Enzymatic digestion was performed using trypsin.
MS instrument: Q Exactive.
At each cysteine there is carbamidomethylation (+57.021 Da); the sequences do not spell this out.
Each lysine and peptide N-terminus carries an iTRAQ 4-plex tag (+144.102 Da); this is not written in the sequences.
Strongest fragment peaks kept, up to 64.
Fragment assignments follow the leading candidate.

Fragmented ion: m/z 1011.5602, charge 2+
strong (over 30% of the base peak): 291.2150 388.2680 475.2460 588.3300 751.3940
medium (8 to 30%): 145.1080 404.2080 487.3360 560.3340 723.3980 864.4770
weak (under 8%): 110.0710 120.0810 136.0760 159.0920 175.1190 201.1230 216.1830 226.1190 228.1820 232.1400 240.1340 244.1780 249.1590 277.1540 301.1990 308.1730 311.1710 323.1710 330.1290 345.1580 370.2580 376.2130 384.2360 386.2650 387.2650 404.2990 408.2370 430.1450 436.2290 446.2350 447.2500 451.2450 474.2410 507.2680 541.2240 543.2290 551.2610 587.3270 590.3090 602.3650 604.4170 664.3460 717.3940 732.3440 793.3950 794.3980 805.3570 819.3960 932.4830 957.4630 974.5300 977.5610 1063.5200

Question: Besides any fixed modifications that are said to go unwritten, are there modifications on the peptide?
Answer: No, there is none to report.

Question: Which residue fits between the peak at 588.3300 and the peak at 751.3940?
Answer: A residue mass of 163.0633, that of tyrosine (Y), matches the observed gap of 163.0640.

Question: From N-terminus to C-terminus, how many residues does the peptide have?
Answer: It has 16 residues.

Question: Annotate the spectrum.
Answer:
136.0760,immonium Y
145.1080,intact tag
201.1230,TV internal
216.1830,a1+
244.1780,b1+
249.1590,LY-CO internal
277.1540,LY internal
291.2150,y1+
330.1290,VDD internal
345.1580,CAL internal
370.2580,y2-H2O+
376.2130,a2+
388.2680,y2+
404.2080,b2+
447.2500,a3+
475.2460,b3+
487.3360,y3+
560.3340,a4+
588.3300,b4+
602.3650,y4+
717.3940,y5+
723.3980,a5+
751.3940,b5+
864.4770,b6+
974.5300,y8+
977.5610,b7+

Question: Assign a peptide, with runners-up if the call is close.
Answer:
1. VCALYILAGTVDDVPK (confident, 99%)

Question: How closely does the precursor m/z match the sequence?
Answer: Using the theoretical m/z of 1011.5628, one obtains an error of -2.6 ppm.